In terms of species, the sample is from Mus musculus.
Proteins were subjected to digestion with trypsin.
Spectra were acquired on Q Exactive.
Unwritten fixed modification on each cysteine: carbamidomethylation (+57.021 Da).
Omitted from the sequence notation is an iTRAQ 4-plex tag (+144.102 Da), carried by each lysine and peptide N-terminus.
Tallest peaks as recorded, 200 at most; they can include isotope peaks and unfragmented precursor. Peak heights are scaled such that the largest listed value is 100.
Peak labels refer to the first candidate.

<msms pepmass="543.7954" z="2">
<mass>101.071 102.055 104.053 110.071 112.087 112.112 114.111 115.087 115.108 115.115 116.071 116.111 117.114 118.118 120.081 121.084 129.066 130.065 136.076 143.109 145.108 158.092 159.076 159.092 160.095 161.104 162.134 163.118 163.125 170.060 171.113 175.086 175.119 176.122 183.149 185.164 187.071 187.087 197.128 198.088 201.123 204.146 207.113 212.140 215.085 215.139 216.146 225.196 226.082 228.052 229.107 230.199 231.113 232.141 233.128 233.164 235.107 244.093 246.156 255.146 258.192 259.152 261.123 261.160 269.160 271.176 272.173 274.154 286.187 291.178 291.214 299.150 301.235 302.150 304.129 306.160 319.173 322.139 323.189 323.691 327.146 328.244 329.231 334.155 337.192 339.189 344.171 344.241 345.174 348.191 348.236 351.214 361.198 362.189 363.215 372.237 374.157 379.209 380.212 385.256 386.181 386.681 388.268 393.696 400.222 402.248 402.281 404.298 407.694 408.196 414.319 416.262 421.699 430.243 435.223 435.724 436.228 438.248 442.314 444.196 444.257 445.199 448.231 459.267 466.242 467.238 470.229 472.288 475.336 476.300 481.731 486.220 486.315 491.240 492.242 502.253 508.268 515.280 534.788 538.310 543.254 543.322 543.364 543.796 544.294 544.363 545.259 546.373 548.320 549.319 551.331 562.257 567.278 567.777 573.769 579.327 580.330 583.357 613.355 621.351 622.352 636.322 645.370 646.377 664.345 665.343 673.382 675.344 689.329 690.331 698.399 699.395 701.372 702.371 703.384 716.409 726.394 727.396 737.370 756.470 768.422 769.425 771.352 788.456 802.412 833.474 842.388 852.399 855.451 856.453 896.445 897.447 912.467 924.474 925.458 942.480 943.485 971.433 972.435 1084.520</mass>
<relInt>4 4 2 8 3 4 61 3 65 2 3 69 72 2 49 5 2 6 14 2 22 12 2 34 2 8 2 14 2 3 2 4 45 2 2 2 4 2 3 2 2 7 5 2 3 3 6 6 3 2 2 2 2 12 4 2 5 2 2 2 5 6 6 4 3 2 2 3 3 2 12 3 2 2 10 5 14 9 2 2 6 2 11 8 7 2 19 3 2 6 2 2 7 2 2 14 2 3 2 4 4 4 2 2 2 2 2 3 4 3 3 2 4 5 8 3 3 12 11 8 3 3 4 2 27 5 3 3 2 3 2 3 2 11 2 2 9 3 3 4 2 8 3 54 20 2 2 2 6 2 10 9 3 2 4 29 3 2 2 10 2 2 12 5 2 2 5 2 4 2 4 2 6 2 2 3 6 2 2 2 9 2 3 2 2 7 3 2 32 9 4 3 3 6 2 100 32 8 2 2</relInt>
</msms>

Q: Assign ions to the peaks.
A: 112.087 is imm R-NH3; 114.111 is reporter; 115.108 is reporter; 115.115 is reporter; 116.111 is reporter; 117.114 is reporter; 118.118 is reporter isotope; 120.081 is imm F; 121.084 is imm F isotope; 145.108 is whole tag; 158.092 is y1-NH3; 159.092 is imm W; 160.095 is imm W isotope; 175.119 is y1; 176.122 is y1 isotope; 204.146 is a1; 232.141 is b1; 291.178 is a2; 319.173 is b2; 344.171 is y2-NH3; 345.174 is y2-NH3 isotope; 348.191 is internal SFL; 361.198 is y2; 438.248 is a3; 448.231 is b3-H2O; 466.242 is b3; 491.240 is y3-NH3; 492.242 is y3-NH3 isotope; 508.268 is y3; 534.788 is p-H2O^2; 543.796 is p^2; 544.294 is p^2 isotope; 551.331 is a4; 579.327 is b4; 580.330 is b4 isotope; 621.351 is y4; 622.352 is y4 isotope; 698.399 is a5; 726.394 is b5; 727.396 is b5 isotope; 768.422 is y5; 769.425 is y5 isotope; 855.451 is y6; 856.453 is y6 isotope; 912.467 is b6

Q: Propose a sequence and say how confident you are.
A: SSFLFWR
Confidence: near certain, 99%